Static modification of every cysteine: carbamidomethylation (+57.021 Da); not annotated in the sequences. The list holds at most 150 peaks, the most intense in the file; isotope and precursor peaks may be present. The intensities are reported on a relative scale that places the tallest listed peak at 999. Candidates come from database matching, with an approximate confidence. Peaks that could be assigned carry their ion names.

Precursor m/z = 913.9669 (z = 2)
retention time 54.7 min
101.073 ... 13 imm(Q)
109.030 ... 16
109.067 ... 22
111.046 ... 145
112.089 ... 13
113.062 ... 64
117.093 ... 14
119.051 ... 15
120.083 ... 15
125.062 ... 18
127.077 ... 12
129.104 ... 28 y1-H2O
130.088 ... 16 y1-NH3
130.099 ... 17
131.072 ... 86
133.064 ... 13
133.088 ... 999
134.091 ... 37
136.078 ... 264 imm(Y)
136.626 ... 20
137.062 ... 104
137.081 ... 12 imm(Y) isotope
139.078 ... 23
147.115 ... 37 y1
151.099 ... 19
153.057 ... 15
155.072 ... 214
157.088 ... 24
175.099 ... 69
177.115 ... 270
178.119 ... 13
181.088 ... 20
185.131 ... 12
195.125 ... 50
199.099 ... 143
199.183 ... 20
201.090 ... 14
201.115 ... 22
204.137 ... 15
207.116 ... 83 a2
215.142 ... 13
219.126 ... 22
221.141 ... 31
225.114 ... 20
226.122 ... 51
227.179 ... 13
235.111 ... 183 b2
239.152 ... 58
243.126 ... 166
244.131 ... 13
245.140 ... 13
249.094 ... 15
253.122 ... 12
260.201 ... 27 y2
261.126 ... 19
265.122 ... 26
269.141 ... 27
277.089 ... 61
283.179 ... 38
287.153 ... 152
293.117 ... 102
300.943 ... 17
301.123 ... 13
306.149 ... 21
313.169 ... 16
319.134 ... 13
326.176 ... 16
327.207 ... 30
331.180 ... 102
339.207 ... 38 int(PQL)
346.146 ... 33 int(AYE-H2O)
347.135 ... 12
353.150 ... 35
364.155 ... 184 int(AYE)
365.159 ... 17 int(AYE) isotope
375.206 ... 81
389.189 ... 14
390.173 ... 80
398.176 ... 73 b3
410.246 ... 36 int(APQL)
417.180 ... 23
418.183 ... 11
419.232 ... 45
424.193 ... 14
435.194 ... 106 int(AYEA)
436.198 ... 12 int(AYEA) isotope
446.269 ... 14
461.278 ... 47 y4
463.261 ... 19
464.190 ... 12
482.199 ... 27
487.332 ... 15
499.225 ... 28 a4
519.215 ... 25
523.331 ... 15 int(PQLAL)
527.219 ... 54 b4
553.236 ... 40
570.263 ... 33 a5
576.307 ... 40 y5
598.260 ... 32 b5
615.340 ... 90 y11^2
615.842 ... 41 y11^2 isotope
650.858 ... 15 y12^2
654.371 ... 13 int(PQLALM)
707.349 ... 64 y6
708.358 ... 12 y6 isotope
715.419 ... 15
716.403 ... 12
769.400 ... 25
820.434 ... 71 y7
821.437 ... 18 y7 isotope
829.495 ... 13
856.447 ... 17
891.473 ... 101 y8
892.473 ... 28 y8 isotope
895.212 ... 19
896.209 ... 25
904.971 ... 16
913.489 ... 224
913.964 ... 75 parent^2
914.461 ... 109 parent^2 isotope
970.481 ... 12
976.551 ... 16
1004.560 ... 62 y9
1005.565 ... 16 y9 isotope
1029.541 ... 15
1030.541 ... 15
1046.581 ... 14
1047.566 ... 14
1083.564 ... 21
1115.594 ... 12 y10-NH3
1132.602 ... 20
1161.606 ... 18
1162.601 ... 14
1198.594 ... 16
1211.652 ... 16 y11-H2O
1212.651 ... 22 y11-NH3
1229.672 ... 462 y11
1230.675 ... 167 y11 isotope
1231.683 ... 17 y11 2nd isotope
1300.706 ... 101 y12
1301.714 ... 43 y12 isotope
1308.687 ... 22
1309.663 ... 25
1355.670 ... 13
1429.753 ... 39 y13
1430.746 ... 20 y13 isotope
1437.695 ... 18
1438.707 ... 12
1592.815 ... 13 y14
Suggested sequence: YAYEAPQLALMDSNLK (0.99)
Calculated mass: 1825.8920 Da
Precursor mass error: +14.9 ppm
From protein: Formate acetyltransferase (pflB, A0AAW8RFT6)
Taxon: Carnobacterium divergens
Observed mass: 1825.919 Da
Stretches of unproven order: Y1-A2, P6-Q7, S13-N14

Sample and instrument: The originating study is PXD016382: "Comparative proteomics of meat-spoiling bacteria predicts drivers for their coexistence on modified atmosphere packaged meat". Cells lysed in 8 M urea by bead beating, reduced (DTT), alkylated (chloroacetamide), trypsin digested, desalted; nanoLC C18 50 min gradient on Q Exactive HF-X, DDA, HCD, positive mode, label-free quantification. Recorded for this sample: material: bacterial cells; medium: meat simulation medium; time: exponential growth phase. The digestion used trypsin. How were the spectra acquired? On Q Exactive HF-X, using HCD.